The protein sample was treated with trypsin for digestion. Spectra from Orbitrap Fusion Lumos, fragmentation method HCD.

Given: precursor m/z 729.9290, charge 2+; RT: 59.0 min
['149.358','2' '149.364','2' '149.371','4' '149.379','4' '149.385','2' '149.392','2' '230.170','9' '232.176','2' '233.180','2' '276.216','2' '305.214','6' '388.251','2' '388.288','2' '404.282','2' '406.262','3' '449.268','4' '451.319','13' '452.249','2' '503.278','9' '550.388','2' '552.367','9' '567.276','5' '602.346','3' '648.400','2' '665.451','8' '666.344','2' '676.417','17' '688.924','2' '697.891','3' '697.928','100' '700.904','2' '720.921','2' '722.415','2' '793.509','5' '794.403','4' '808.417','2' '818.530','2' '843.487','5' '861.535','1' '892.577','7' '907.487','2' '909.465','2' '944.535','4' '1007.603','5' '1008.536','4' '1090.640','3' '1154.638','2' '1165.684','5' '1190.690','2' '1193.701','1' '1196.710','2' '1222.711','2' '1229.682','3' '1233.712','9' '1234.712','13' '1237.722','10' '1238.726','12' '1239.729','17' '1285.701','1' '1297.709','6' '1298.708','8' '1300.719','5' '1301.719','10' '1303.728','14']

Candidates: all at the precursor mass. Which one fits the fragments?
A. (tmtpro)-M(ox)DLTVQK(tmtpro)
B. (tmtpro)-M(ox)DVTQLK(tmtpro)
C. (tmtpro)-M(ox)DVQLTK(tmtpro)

C

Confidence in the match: 0.99
Annotated peaks:
* 451.32 = y1
* 552.37 = y2
* 665.45 = y3
* 793.51 = y4
* 892.58 = y5
* 1007.60 = y6
* 452.25 = b1
* 567.28 = b2
* 666.34 = b3
* 794.40 = b4
* 907.49 = b5
* 1008.54 = b6
* 388.25 = y4-H2O 2+
* 503.28 = b2-CH4SO
* 602.35 = b3-CH4SO
* 843.49 = b5-CH4SO
* 944.54 = b6-CH4SO
* 697.93 = prec-CH4SO 2+
* 720.92 = prec-H2O 2+
* 305.21 = cleaved tag